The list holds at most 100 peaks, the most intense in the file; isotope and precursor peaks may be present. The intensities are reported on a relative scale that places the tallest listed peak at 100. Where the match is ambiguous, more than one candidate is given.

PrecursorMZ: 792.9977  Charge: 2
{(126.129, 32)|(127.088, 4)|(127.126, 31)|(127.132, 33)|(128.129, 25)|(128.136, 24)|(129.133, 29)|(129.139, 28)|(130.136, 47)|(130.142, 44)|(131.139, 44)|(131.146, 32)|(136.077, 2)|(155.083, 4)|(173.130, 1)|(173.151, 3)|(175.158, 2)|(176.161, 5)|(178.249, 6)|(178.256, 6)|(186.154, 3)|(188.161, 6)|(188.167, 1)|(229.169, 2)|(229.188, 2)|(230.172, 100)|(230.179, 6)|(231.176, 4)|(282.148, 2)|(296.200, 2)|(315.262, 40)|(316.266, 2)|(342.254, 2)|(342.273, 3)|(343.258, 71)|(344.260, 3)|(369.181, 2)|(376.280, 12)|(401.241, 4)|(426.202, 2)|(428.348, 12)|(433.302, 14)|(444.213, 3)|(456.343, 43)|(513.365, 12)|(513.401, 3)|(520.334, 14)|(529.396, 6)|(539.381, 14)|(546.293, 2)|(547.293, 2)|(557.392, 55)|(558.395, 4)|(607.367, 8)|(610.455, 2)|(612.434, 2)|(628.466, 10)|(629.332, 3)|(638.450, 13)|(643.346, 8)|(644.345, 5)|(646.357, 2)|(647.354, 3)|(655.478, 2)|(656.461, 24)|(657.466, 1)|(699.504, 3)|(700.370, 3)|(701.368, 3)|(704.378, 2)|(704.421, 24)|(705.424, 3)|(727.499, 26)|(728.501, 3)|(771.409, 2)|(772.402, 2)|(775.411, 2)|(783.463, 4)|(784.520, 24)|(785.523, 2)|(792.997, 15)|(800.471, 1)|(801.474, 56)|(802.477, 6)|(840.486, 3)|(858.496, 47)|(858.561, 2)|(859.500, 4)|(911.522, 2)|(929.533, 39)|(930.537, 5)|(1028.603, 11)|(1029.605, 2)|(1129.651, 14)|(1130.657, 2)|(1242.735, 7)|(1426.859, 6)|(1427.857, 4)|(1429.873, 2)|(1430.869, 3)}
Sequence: [TMT6plex]-LITVAGPPSSGK[TMT6plex]
Confidence in the match: 99%
Modifications: a TMT 6/10/11-plex tag on the N-terminus and a TMT 6/10/11-plex tag on K12; Elemental formula: C66[13C]8H127N15[15N]2O20; Monoisotopic mass: 1583.9652 Da; Share of listed intensity explained: 89%; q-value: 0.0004; Protein match: Cobalamin synthesis protein P47K (Dhaf_4262, B8FUJ7); Protein's organism: Desulfitobacterium hafniense; Measured neutral mass: 1583.981 Da; Residues whose order the peaks leave open: none
Ions assigned: 126.129 reporter ion, 127.088 GP-CO internal, 127.126 reporter ion, 127.132 reporter ion, 128.129 reporter ion, 128.136 reporter ion, 129.133 reporter ion, 129.139 reporter ion, 130.136 reporter ion, 130.142 reporter ion, 131.139 reporter ion, 131.146 reporter ion, 155.083 GP internal, 230.172 intact tag, 231.176 intact tag M+1, 282.148 PPS internal, 315.262 a1, 316.266 a1 M+1, 343.258 b1, 344.260 b1 M+1, 369.181 PPSS internal, 376.280 y1, 401.241 y6++, 426.202 PPSSG internal, 428.348 a2, 433.302 y2, 456.343 b2, 520.334 y3, 529.396 a3, 539.381 b3-H2O, 557.392 b3, 558.395 b3 M+1, 607.367 y4, 628.466 a4, 638.450 b4-H2O, 656.461 b4, 657.466 b4 M+1, 699.504 a5, 704.421 y5, 705.424 y5 M+1, 727.499 b5, 728.501 b5 M+1, 783.463 y6-H2O, 784.520 b6, 785.523 b6 M+1, 792.997 parent++, 801.474 y6, 802.477 y6 M+1, 840.486 y7-H2O, 858.496 y7, 859.500 y7 M+1, 911.522 y8-H2O, 929.533 y8, 930.537 y8 M+1, 1028.603 y9, 1029.605 y9 M+1, 1129.651 y10, 1130.657 y10 M+1, 1242.735 y11

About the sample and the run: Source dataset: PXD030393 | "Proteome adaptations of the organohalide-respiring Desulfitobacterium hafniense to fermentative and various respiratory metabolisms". Origin (species): Desulfitobacterium hafniense DCB-2. The sample: strain: DCB-2; material: cells; extract: OFF-Gel peptide fraction; fraction: 12. The peptides come from proteins digested with trypsin. The instrument was Orbitrap Fusion Lumos, and the fragmentation method was HCD.